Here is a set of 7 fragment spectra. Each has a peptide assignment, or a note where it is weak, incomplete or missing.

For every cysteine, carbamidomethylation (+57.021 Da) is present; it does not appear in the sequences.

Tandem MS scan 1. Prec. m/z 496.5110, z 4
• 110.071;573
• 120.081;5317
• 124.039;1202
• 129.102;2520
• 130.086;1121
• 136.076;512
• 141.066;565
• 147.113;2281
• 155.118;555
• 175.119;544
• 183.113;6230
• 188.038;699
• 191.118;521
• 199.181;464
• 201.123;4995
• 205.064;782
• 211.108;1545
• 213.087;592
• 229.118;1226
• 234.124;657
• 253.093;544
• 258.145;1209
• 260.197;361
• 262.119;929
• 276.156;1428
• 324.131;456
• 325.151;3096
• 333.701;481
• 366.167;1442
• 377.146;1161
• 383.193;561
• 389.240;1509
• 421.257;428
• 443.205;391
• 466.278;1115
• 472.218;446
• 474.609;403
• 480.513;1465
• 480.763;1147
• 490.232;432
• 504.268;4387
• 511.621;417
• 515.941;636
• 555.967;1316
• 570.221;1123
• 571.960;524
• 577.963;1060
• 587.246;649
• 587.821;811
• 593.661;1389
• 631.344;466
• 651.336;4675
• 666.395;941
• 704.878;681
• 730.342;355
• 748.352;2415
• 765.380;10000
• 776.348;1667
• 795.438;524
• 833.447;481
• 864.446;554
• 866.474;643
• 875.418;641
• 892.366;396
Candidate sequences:
#1 (ac)-FFIKEGPKEVNFDIEK via the M+1 peak	99%
Modified residues: acetylation on the N-terminus | Calculated monoisotopic mass: 1981.0197 Da
Ions assigned:
120.081: immonium F
129.102: y1-H2O
130.086: y1-NH3
147.113: y1
201.123: int. EV-CO
211.108: int. EV-H2O
229.118: int. EV
234.124: int. NF-CO
258.145: y2-H2O
262.119: int. NF
276.156: y2
377.146: int. NFD
383.193: y6++
389.240: y3
490.232: int. EVNF
504.268: y4
651.336: y5
748.352: y6-NH3
765.380: y6
864.446: y7

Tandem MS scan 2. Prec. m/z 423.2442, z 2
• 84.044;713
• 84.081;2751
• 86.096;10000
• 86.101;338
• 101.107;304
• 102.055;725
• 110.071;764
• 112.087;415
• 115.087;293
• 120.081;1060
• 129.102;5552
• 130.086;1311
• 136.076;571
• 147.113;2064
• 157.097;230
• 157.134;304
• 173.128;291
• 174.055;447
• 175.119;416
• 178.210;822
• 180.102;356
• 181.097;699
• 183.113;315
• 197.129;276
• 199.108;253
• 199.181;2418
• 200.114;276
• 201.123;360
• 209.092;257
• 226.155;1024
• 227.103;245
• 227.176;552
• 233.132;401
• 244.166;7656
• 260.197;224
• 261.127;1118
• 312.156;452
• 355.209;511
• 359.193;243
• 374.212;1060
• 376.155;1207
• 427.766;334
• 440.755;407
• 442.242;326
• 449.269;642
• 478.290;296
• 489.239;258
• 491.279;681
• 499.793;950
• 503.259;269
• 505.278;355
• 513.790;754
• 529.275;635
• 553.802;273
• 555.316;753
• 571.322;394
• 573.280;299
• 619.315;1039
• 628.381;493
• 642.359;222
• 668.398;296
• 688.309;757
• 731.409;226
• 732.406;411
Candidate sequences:
#1 LIM(ox)IDPK	99%
Modified residues: oxidation on M3 | Calculated monoisotopic mass: 844.4728 Da
Ions assigned:
84.081: immonium K-NH3
86.096: immonium L/I
101.107: immonium K
129.102: y1-H2O
130.086: y1-NH3
147.113: y1
199.181: a2
226.155: y2-H2O
227.176: b2
233.132: int. IM(ox)-CO
244.166: y2
261.127: int. IM(ox)
359.193: y3
374.212: b3
376.155: int. M(ox)ID
489.239: int. IM(ox)ID
555.316: y5-CH4SO
619.315: y5
668.398: y6-CH4SO

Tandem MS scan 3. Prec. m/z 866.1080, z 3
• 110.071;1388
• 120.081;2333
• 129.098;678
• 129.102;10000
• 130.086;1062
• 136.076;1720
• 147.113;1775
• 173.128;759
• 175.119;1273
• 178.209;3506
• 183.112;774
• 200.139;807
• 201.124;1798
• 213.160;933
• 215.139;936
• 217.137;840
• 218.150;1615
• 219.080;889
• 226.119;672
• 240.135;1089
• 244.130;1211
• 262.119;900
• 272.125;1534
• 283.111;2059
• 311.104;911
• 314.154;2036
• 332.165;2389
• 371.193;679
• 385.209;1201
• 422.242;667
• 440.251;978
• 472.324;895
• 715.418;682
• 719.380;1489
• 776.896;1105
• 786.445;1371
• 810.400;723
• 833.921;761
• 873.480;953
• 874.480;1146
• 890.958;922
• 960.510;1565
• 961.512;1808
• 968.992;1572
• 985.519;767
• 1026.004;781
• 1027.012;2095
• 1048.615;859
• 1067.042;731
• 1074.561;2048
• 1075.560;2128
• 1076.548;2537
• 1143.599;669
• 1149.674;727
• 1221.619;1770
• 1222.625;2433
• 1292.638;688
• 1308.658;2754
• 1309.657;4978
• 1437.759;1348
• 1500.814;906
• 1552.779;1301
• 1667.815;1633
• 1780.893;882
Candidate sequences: unknown

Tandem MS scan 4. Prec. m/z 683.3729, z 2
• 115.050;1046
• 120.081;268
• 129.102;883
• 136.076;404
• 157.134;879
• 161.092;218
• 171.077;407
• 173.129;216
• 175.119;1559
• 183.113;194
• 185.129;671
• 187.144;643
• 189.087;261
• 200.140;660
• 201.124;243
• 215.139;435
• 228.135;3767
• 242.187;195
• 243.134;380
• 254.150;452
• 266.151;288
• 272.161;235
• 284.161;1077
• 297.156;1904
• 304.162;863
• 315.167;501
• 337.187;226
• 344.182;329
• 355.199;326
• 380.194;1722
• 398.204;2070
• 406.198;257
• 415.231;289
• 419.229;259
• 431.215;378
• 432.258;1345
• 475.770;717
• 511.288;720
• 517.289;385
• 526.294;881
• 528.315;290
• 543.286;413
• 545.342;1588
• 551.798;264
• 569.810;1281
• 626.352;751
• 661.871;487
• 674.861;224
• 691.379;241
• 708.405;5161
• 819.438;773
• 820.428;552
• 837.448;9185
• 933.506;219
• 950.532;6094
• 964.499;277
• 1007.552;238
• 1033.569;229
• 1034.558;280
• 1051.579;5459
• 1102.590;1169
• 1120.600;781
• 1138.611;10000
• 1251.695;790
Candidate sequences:
#1 (ac)-ALSTIEYLKER via the M+1 peak	90%
Modified residues: acetylation on the N-terminus | Calculated monoisotopic mass: 1363.7347 Da
Ions assigned:
136.076: immonium Y
161.092: int. ST-CO
171.077: int. ST-H2O
173.129: int. LS-CO
175.119: y1
183.113: int. LS-H2O
187.144: int. TI-CO
189.087: int. ST
201.124: int. LS
215.139: int. TI
242.187: int. LK
243.134: int. IE
304.162: y2
344.182: int. TIE
406.198: int. IEY
419.229: y6++
431.215: int. STIE
432.258: y3
475.770: y7++
517.289: y8-H2O++
526.294: y8++
545.342: y4
569.810: y9++
626.352: y10++
691.379: y5-NH3
708.405: y5
819.438: y6-H2O
820.428: y6-H2O iso1
837.448: y6
950.532: y7
1033.569: y8-H2O
1034.558: y8-NH3
1051.579: y8
1120.600: y9-H2O
1138.611: y9
1251.695: y10

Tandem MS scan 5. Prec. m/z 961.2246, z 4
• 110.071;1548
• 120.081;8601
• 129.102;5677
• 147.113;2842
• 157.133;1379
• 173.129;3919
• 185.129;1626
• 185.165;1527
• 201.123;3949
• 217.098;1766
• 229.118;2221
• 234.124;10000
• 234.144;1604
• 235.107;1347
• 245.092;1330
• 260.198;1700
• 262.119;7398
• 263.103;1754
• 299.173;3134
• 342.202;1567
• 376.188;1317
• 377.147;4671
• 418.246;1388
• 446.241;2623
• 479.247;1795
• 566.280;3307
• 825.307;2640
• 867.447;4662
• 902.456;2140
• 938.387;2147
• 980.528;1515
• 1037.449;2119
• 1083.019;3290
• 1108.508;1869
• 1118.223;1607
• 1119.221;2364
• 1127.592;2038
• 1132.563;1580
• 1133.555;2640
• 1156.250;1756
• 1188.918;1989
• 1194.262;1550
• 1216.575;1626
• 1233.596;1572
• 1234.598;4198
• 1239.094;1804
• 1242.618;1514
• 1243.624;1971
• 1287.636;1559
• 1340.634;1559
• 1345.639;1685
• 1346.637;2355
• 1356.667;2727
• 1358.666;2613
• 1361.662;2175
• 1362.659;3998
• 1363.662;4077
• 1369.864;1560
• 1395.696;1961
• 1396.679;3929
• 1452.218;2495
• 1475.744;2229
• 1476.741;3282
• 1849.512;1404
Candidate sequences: no peptide assigned

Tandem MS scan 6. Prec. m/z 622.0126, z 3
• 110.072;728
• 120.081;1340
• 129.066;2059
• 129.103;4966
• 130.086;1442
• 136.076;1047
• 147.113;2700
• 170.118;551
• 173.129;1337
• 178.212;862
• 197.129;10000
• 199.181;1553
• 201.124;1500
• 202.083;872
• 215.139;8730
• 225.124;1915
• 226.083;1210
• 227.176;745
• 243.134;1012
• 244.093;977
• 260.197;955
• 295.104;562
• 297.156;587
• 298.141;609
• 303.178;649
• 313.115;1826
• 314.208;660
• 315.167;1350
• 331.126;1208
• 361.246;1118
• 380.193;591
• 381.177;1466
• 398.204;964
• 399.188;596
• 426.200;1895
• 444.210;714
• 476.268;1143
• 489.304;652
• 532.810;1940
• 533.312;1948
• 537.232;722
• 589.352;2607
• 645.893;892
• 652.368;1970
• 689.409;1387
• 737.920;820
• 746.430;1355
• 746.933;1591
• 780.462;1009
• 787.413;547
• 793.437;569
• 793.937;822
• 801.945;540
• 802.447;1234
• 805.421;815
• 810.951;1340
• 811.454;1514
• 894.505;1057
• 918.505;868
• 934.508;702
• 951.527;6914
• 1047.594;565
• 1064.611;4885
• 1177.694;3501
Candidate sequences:
#1 EIENSILLGNKYQTLK via the M+1 peak	90%
Modified residues: none | Calculated monoisotopic mass: 1862.0149 Da
Ions assigned:
129.103: y1-H2O
130.086: y1-NH3
136.076: immonium Y
147.113: y1
173.129: int. SI-CO
199.181: int. IL-CO
201.124: int. SI
202.083: int. NS
215.139: a2
225.124: b2-H2O
226.083: int. EN-H2O
227.176: int. IL
243.134: b2
244.093: int. EN
260.197: y2
297.156: int. NSI-H2O
313.115: int. ENS-H2O
314.208: int. SIL
315.167: int. NSI
331.126: int. ENS
361.246: y3
444.210: int. IENS
476.268: y8++
489.304: y4
532.810: y9++
533.312: y9++ iso1
589.352: y10++
645.893: y11++
652.368: y5
689.409: y12++
737.920: y13-NH3++
746.430: y13++
746.933: y13++ iso1
780.462: y6
801.945: y14-H2O++
802.447: y14-H2O++ iso1
810.951: y14++
811.454: y14++ iso1
894.505: y7
934.508: y8-NH3
951.527: y8
1047.594: y9-NH3
1064.611: y9
1177.694: y10

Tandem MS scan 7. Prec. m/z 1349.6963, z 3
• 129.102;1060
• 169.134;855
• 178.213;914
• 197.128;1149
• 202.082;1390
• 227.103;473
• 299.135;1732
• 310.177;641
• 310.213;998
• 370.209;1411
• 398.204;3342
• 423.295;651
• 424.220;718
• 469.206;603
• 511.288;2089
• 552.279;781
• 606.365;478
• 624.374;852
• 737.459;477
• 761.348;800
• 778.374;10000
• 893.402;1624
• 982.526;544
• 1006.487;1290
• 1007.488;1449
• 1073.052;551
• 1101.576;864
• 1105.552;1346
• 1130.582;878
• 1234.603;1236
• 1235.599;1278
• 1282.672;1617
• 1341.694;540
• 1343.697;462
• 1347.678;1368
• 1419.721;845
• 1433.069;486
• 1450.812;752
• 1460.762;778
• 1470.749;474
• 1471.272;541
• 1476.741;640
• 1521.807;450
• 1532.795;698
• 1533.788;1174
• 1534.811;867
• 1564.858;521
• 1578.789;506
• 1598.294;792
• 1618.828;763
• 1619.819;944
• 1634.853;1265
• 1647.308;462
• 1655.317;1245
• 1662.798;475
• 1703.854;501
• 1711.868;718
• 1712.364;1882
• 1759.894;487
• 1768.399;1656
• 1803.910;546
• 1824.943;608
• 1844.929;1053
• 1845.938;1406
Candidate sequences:
#1 SNPVILLDEIDKINSSYKGN(deam)PESALLEVLDPEQNYK via the M+1 peak	90%
#2 SNPVILLDEIDKIN(deam)SSYKGNPESALLEVLDPEQNYK via the M+1 peak	5%
Too few site-determining ions to place the modification firmly.
Modified residues: deamidation on N20 | Calculated monoisotopic mass: 4045.0419 Da
Ions assigned (best match):
129.102: y1-H2O
169.134: int. PV-CO
197.128: int. PV
202.082: b2
227.103: int. PE
299.135: b3
310.177: y2
310.213: int. PVI
370.209: a4
398.204: b4
423.295: int. PVIL
424.220: y3
469.206: int. PEQN
511.288: b5
552.279: y4
606.365: b6-H2O
624.374: b6
737.459: b7
761.348: y6-NH3
778.374: y6
893.402: y7
1006.487: y8
1007.488: y8 iso1
1073.052: y19++
1101.576: b20++
1105.552: y9
1234.603: y10
1235.599: y10 iso1
1341.694: b25-NH3++
1343.697: precursor-NH3+++
1347.678: y11
1450.812: b13
1460.762: y12
1471.272: b27++
1476.741: y26++
1564.858: b14
1618.828: y14
1619.819: y14 iso1
1634.853: b30++
1655.317: y29++
1711.868: y30++
1712.364: y30++ iso1
1759.894: y31-NH3++
1768.399: y31++
1824.943: y32++
1844.929: y16
1845.938: y16 iso1

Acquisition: The sample comes from Borreliella burgdorferi.